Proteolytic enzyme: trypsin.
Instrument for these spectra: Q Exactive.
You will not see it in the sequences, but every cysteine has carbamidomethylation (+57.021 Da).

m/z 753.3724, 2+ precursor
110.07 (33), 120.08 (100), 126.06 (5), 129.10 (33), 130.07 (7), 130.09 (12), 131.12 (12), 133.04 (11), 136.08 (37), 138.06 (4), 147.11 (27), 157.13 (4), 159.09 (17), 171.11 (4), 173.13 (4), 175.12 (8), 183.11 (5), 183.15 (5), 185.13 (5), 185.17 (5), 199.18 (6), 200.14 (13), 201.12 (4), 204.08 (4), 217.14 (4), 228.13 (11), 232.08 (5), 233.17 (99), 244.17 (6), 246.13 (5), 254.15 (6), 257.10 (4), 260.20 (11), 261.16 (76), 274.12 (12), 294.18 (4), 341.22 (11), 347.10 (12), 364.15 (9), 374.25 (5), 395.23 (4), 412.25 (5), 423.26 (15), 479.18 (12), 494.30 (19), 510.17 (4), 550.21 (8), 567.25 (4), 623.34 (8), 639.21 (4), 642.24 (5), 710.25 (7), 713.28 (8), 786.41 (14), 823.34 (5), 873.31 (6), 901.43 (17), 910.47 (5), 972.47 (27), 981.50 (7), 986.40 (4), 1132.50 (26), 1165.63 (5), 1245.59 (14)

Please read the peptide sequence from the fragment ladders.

The precursor ion (m/z 753.3724, charge 2+) has a neutral mass of 1504.730 Da.

The y series is read from the C-terminus and starts from water plus a proton (19.018):
y1 147.11: +128.09 = K
y2 260.20: +113.09 = L/I
y3 423.26: +163.06 = Y
y4 494.30: +71.04 = A
y5 623.34: +129.04 = E
y6 786.41: +163.07 = Y
y7 901.43: +115.02 = D
y8 972.47: +71.04 = A
y9 1132.50: +160.03 = C(+57.02)
y10 1245.59: +113.09 = L/I
MH+ - last y ion: 260.15 = a mass that would fit F + L/I

From a start of one proton (1.007), the b ions read from the N-terminal end:
b2 261.16: +260.15 = a mass that would fit F + L/I
b3 374.25: +113.09 = L/I

These singly charged ions give only part of the sequence: [260.15 Da]LCADYEAYLK. L stands for leucine or isoleucine, which have the same mass.

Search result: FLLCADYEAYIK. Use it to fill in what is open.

FL weighs 260.152, for the gap of 260.15.
Total: 1504.727 Da calculated, 1504.730 Da from the precursor.

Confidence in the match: 99%
Assigned peaks: 120.08 -> imm. F, 129.10 -> y1-H2O, 130.09 -> y1-NH3, 133.04 -> imm. C(cam), 136.08 -> imm. Y, 147.11 -> y1, 204.08 -> internal CA-CO, 232.08 -> internal CA, 233.17 -> a2, 246.13 -> internal LC-CO, 260.20 -> y2, 261.16 -> b2, 274.12 -> internal LC, 347.10 -> internal CAD, 364.15 -> internal YEA, 374.25 -> b3, 423.26 -> y3, 479.18 -> internal ADYE, 494.30 -> y4, 510.17 -> internal CADY, 623.34 -> y5, 786.41 -> y6, 901.43 -> y7, 972.47 -> y8, 1132.50 -> y9, 1245.59 -> y10